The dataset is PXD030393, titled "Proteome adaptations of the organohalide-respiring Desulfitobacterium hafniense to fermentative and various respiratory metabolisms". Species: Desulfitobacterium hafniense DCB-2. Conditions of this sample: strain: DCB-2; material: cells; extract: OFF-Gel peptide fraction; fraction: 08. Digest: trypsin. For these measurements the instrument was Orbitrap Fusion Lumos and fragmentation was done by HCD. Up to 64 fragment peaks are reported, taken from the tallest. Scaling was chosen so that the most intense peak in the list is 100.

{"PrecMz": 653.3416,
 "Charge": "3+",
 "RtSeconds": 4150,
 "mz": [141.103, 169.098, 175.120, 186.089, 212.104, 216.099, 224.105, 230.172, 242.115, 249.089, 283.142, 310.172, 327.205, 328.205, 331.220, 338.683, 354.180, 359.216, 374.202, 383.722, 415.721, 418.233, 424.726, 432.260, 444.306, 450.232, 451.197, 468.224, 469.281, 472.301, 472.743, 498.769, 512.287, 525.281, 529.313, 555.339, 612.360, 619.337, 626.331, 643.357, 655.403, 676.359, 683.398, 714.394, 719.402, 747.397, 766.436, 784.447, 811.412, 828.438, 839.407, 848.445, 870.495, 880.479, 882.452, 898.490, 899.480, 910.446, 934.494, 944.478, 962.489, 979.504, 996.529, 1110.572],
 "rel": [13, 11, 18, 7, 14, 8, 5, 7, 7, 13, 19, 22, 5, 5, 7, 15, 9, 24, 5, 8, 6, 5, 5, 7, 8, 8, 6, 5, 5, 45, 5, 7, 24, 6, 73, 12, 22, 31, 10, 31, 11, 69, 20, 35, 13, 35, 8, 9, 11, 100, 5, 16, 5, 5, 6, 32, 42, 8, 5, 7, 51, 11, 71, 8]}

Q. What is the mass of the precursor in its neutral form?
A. In daltons, 1957.003, from (m/z − 1.00728) × 3.

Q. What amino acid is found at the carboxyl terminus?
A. Arginine, written R.

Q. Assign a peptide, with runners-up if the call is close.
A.
1. [TMT6plex]-ELM[Oxidation]GATNPANANPGSIR	0.99

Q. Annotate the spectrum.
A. int(PA-CO) 141.10; int(PA) 169.10; y1 175.12; int(AN) 186.09; int(NP) 212.10; int(TN) 216.10; int(PGS-H2O) 224.11; cleaved tag 230.17; int(PGS) 242.12; int(NPA) 283.14; a1 331.22; int(PANA) 354.18; b1 359.22; y4 432.26; a2 444.31; int(PANAN) 468.22; b2 472.30; y10 2+ 498.77; y5-NH3 512.29; y5 529.31; b3-CH4SO 555.34; b4-CH4SO 612.36; b3 619.34; y6-NH3 626.33; y6 643.36; b4 676.36; b5-CH4SO 683.40; y7 714.39; a5 719.40; b5 747.40; b6-CH4SO 784.45; y8-NH3 811.41; y8 828.44; b6 848.45; y9-NH3 882.45; b7-CH4SO 898.49; y9 899.48; a7 934.49; b7-H2O 944.48; b7 962.49; y10-NH3 979.50; y10 996.53; y11 1110.57